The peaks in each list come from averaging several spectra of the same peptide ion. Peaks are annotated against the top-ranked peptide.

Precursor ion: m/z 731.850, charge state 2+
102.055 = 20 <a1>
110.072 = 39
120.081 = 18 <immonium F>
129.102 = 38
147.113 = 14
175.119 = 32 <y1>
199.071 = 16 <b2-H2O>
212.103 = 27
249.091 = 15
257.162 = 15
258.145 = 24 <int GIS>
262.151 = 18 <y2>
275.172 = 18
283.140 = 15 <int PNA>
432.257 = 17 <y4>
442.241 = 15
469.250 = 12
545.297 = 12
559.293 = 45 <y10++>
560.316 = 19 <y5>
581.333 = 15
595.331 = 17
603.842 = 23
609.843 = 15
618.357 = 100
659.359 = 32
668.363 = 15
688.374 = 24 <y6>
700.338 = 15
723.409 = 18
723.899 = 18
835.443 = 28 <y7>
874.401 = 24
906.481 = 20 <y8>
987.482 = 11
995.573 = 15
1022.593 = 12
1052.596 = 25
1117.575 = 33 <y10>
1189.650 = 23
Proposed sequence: ESEPNAFQQGISR
ID confidence: near certain, 99%
Modified residues: none | Bond coverage: 8 of 12 | Organism: Escherichia coli | Order not fixed by the main ion series: E1-E3, P4-N5, G10-I11

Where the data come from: organism=Escherichia coli. The data were collected using HCD fragmentation.